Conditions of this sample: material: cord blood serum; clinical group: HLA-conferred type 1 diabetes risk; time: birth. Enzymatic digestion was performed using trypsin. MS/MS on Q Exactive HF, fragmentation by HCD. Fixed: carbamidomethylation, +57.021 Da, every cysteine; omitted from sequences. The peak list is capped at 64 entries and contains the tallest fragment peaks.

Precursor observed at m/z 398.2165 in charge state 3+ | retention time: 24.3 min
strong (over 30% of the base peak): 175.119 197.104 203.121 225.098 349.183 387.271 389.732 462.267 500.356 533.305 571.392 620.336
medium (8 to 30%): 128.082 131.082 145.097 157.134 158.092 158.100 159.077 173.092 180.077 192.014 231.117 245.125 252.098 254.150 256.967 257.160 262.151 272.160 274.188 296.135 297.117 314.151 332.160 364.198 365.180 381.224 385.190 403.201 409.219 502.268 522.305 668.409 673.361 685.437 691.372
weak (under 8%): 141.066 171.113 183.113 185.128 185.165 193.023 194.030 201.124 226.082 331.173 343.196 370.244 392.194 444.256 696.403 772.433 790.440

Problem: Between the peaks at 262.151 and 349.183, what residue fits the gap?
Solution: The two peaks differ by 87.032; this matches serine (S), residue mass 87.032.

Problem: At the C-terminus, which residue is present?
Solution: It is arginine (R).

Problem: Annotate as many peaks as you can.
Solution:
- y1 +R, 175.119
- y2 +S, 262.151
- y3 +S, 349.183
- y4 +L, 462.267
- y5 +A, 533.305
- y6 +S, 620.336
- y7 +A, 691.372
- y8 +V, 790.440
- b2 +MV, 231.117
- b3 +T, 332.160
- b4 +A, 403.201
- b5 +V, 502.268
- y1-NH3, 158.092
- y2-NH3, 245.125
- y3-H2O, 331.173
- y4-H2O, 444.256
- y7-H2O, 673.361
- y8-H2O, 772.433
- b3-H2O, 314.151
- b4-H2O, 385.190
- a2, 203.121
- internal AS-CO, 131.082
- internal AS-H2O, 141.066
- internal TA-CO, 145.097
- internal AL-CO, 157.134
- internal AS, 159.077
- internal AV, 171.113
- internal TA, 173.092
- internal VT-H2O, 183.113
- internal AL, 185.128
- internal VT, 201.124
- internal VTA-H2O, 254.150
- internal VTA, 272.160
- internal TAVA, 343.196

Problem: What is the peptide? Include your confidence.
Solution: MVTAVASALSSR
Confidence in the match: 99%